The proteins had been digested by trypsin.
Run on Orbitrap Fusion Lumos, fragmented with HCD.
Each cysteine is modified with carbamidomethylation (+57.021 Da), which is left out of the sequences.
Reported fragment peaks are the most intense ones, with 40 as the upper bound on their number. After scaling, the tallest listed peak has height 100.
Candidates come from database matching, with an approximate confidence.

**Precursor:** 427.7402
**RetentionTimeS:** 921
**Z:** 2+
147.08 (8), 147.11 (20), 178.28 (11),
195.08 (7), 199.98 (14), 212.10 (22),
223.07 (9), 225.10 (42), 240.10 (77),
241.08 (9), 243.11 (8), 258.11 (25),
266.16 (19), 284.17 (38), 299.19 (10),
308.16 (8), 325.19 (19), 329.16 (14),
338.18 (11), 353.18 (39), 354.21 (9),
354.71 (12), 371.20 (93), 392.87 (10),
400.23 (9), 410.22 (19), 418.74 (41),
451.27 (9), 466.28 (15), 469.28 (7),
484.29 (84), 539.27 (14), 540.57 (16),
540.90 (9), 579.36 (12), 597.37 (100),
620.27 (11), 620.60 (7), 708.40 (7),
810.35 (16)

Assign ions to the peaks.
| m/z | ion |
|---|---|
| 147.11 | y1 |
| 225.10 | SH internal |
| 240.10 | b2-H2O |
| 241.08 | b2-NH3 |
| 258.11 | b2 |
| 266.16 | y2-H2O |
| 284.17 | y2 |
| 299.19 | y5++ |
| 338.18 | LSH internal |
| 353.18 | b3-H2O |
| 354.21 | y6-H2O++ |
| 354.71 | y6-NH3++ |
| 371.20 | y3 |
| 418.74 | p-H2O++ |
| 451.27 | LLSH internal |
| 466.28 | y4-H2O |
| 484.29 | y4 |
| 579.36 | y5-H2O |
| 597.37 | y5 |
| 708.40 | y6-NH3 |

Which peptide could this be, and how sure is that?
EQLLSHK, 0.99